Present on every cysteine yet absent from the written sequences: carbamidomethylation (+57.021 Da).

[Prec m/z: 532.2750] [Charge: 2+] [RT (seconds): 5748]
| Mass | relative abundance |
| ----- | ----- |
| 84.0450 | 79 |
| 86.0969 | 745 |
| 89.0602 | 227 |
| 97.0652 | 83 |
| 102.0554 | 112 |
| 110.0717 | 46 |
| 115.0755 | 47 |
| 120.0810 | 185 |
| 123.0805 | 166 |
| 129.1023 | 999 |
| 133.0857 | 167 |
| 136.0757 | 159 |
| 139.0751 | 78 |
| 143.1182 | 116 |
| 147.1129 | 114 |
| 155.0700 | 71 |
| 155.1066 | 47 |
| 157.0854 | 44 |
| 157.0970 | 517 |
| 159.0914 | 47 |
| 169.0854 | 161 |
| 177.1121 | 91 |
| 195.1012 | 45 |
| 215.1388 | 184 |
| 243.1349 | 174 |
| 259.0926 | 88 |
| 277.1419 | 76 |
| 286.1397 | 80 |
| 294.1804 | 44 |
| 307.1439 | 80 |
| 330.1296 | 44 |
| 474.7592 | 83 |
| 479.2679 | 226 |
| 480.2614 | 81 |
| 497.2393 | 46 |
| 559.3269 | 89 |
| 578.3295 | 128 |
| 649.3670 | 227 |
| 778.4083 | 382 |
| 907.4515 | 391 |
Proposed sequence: (+43.01)-IEEAVNAFK
ID confidence: 99%
Close rivals: -
Modified residues: carbamylation on the N-terminus; Formula: C47H74N12O16; Precursor error: +0.8 ppm; Explained intensity: 61%; Protein's organism: Homo sapiens; Residues the ladder does not order: V5-A7
Annotation:
- 129.1023: a1
- 86.0969: immonium L/I
- 157.0970: b1
- 907.4515: y8
- 778.4083: y7
- 649.3670: y6
- 120.0810: immonium F
- 578.3295: y5
- 147.1129: y1
- 102.0554: immonium E
- 259.0926: int(EE)
- 286.1397: b2
- 84.0450: immonium E-18
- 294.1804: y2
- 330.1296: int(EEA)

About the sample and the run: The analysed material came from Homo sapiens. Experimental condition: strain: U2OS; treatment: hydroxyurea; time: 24 h; extract: His10-SUMO-2 conjugate purification (denaturing). Digestion: trypsin. Which fragmentation method? HCD.